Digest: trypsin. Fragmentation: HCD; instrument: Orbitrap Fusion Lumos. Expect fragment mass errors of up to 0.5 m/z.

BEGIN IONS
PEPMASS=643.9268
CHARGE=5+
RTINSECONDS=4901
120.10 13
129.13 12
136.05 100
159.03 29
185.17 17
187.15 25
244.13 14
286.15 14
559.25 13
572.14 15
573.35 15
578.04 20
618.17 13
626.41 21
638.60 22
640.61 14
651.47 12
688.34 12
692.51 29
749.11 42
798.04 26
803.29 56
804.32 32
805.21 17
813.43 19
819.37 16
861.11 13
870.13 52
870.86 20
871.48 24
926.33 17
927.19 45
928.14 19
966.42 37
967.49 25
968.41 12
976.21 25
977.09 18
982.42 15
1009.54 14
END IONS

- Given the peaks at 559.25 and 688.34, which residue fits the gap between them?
  A difference of 129.09 is observed; it matches glutamate (E), residue mass 129.04.

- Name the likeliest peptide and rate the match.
  RMPCAEDYLSVVLNQLCVLHEKTPVSDR
ID confidence: 0.99
Runners-up: nothing close

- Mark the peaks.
  m/z 136.05: immonium Y
m/z 803.29: b7
m/z 870.13: y15++
m/z 749.11: y13++
m/z 966.42: b8
m/z 804.32: b7 M+1
m/z 692.51: y12++
m/z 967.49: b8 M+1
m/z 976.21: y17++
m/z 813.43: y14++
m/z 926.33: y16++
m/z 573.35: y5
m/z 640.61: precursor-H2O^5
m/z 559.25: b5
m/z 618.17: y16+++
m/z 129.13: a1
m/z 688.34: b6

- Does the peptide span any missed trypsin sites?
  Cleavage was missed after R1 and K22, for a total of 2.

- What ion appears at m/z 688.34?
  The peak at m/z 688.34 belongs to b6, i.e. the first 6 residues (RMPCAE), charge 1+.

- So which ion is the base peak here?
  At m/z 136.05: immonium Y, corresponding to the immonium ion of tyrosine.

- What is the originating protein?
  Albumin (ALB, P02768), residues 469 to 496.